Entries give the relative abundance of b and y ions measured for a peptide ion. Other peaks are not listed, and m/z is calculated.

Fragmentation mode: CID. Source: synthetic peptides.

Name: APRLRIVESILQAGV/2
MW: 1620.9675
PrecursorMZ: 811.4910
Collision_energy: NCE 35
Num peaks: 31
246.145 32 y3
325.198 32 b3
374.203 37 y4
403.772 28 b7(2+)
438.282 52 b4
468.293 289 b8(2+)
487.287 51 y5
511.809 142 b9(2+)
568.351 185 b10(2+)
594.383 161 b5
600.372 53 y6
624.893 373 b11(2+)
649.396 124 y12(2+)
687.404 217 y7
688.922 646 b12(2+)
707.468 83 b6
724.441 705 b13(2+)
727.446 437 y13(2+)
752.952 999 b14(2+)
816.446 7 y8
915.515 18 y9
935.578 154 b8
1022.611 22 b9
1028.599 12 y10
1135.695 52 b10
1184.700 24 y11
1248.779 10 b11
1297.784 114 y12
1376.837 48 b12
1447.874 17 b13
1550.938 4 y14

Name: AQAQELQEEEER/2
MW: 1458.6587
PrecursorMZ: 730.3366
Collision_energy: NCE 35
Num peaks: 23
271.140 160 b3
304.162 168 y2
399.199 143 b4
410.178 2 y6(2+)
433.204 325 y3
528.241 292 b5
531.241 10 y8(2+)
562.247 433 y4
595.270 115 y9(2+)
630.789 834 y10(2+)
641.325 433 b6
691.289 839 y5
694.818 98 y11(2+)
769.384 292 b7
819.348 999 y6
898.427 253 b8
932.432 979 y7
1027.469 198 b9
1061.475 899 y8
1156.512 177 b10
1189.533 462 y9
1260.570 941 y10
1285.554 142 b11

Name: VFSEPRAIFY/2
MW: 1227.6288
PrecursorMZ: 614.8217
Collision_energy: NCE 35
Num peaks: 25
182.081 60 y1
247.144 263 b2
329.150 553 y2
334.176 68 b3
335.190 11 y5(2+)
383.716 20 y6(2+)
394.208 3 b7(2+)
442.234 34 y3
448.237 9 y7(2+)
450.751 56 b8(2+)
463.219 133 b4
491.753 120 y8(2+)
513.271 10 y4
524.285 374 b9(2+)
560.271 14 b5
565.287 114 y9(2+)
669.372 22 y5
716.373 20 b6
766.425 696 y6
787.410 28 b7
895.467 98 y7
900.494 779 b8
982.499 999 y8
1047.562 308 b9
1129.568 32 y9

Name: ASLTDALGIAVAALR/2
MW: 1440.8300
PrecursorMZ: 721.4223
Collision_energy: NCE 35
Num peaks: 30
272.160 18 b3
288.203 35 y2
357.237 14 y7(2+)
359.240 86 y3
373.208 7 b4
430.277 150 y4
442.290 14 y9(2+)
488.235 83 b5
529.346 173 y5
535.322 29 y11(2+)
559.272 63 b6
585.846 999 y12(2+)
600.383 300 y6
642.388 73 y13(2+)
672.356 185 b7
685.904 140 y14(2+)
713.467 128 y7
729.378 26 b8
770.488 619 y8
842.462 126 b9
883.572 197 y9
913.499 109 b10
954.609 125 y10
1012.567 115 b11
1069.636 96 y11
1083.604 92 b12
1154.642 32 b13
1170.684 78 y12
1267.726 33 b14
1283.768 4 y13

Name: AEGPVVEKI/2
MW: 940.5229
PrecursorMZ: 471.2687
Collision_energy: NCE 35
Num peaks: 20
132.102 1 y1
201.087 321 b2
258.108 80 b3
260.197 201 y2
294.192 5 y5(2+)
342.718 38 y6(2+)
355.161 7 b4
371.229 284 y7(2+)
389.239 201 y3
405.721 38 b8(2+)
435.750 97 y8(2+)
454.230 137 b5
488.308 204 y4
553.298 164 b6
587.376 32 y5
682.341 209 b7
684.429 138 y6
741.451 999 y7
810.436 137 b8
870.493 12 y8

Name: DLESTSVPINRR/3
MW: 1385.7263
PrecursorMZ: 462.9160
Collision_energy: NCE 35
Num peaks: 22
166.114 1 y2(2+)
175.119 4 y1
223.135 1 y3(2+)
229.118 159 b2
328.204 16 y5(2+)
331.220 2 y2
358.161 67 b3
377.738 25 y6(2+)
421.254 67 y7(2+)
445.193 92 b4
445.263 92 y3
471.778 71 y8(2+)
515.294 290 y9(2+)
546.241 12 b5
558.347 1 y4
579.815 999 y10(2+)
633.273 2 b6
636.357 7 y11(2+)
655.400 2 y5
732.341 1 b7
754.468 4 y6
841.500 1 y7

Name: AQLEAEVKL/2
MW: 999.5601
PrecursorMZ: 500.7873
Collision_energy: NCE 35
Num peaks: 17
200.103 392 b2
244.658 1 y4(2+)
260.197 308 y2
313.187 150 b3
359.265 118 y3
401.239 24 y7(2+)
435.240 448 b8(2+)
442.230 133 b4
465.269 55 y8(2+)
488.308 67 y4
513.267 85 b5
559.345 153 y5
642.309 149 b6
688.388 344 y6
741.378 734 b7
801.472 999 y7
869.473 218 b8

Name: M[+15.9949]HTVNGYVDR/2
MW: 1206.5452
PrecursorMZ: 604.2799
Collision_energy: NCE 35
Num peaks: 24
175.119 42 y1
285.102 637 b2
290.146 45 y2
300.134 1 b5(2+)
305.153 5 y5(2+)
328.645 4 b6(2+)
362.175 2 y6(2+)
386.149 155 b3
389.214 68 y3
462.233 2 y8(2+)
485.218 72 b4
517.224 8 b9(2+)
530.762 99 y9(2+)
552.278 29 y4
599.261 16 b5
609.299 93 y5
656.282 29 b6
723.342 531 y6
819.345 56 b7
822.410 544 y7
918.414 57 b8
923.458 999 y8
1033.441 164 b9
1060.517 36 y9

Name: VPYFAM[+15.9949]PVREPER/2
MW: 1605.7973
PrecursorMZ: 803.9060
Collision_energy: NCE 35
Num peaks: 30
304.162 8 y2
360.192 55 b3
393.217 2 y6(2+)
401.214 999 y3
441.743 37 y7(2+)
507.260 44 b4
515.261 24 y8(2+)
530.257 110 y4
539.281 21 b9(2+)
550.779 73 y9(2+)
578.297 73 b5
624.314 65 y10(2+)
686.358 50 y5
705.845 111 y11(2+)
716.850 60 b12(2+)
725.333 238 b6
754.372 174 y12(2+)
785.426 21 y6
822.385 98 b7
882.479 144 y7
921.454 39 b8
1029.515 34 y8
1077.555 97 b9
1100.552 22 y9
1206.598 565 b10
1247.620 10 y10
1303.650 6 b11
1410.683 2 y11
1432.693 279 b12
1507.736 1 y12